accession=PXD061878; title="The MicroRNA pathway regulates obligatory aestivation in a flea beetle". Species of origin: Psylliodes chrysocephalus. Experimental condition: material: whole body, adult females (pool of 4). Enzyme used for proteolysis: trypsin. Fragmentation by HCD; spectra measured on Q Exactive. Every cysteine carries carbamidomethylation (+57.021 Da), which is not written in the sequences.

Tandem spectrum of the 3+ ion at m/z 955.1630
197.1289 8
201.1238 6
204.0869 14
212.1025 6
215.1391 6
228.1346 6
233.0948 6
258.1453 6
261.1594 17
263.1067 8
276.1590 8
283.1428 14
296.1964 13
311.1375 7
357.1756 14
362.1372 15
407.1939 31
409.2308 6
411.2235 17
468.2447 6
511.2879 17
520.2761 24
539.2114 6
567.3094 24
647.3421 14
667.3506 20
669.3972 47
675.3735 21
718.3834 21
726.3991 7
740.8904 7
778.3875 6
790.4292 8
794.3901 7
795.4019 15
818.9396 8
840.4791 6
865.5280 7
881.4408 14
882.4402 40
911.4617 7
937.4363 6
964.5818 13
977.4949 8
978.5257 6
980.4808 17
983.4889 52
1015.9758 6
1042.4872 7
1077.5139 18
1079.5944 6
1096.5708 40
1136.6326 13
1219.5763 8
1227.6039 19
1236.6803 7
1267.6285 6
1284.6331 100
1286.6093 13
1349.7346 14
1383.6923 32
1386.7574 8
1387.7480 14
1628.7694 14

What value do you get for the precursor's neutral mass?
A neutral mass of 2862.467 Da follows from (m/z − 1.00728) × 3.

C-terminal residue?
That is lysine (K).

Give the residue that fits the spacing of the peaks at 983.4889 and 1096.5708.
Observed difference: 113.0819. Matching residue: leucine or isoleucine (L/I). Residue mass: 113.0841.

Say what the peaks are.
- 276.16: y2 +EK
- 407.19: y3 +M
- 520.28: y4 +L
- 667.35: y5 +F
- 795.40: y6 +Q
- 882.44: y7 +S
- 983.49: y8 +T
- 1096.57: y9 +L
- 1227.60: y10 +M
- 1284.63: y11 +G
- 1383.69: y12 +V
- 1628.77: y15 +GGM
- 669.40: b6
- 865.53: b8 +PV
- 964.58: b9 +V
- 1079.59: b10 +D
- 1136.63: b11 +G
- 1349.73: b14 +VGG
- 675.37: b14++
- 740.89: b15++ +M
- 790.43: b16++ +V
- 818.94: b17++ +G
- 258.15: y2-H2O
- 778.39: y6-NH3
- 1267.63: y11-NH3
- 296.20: b3-NH3
- 411.22: b4-NH3
- 197.13: internal PV
- 215.14: internal LT
- 261.16: internal FL
- 357.18: internal LDQ
- 468.24: internal PVVDG
- 567.31: internal PVVDGV

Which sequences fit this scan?
AKLDQIPVVDGVGGMVGMLTSQFLMEK
Reliability: very strong, 99%
Runners-up: none close

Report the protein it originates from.
Cystathionine beta-synthase (PSYICH_LOCUS10990, A0A9P0D205), residues 430 to 456.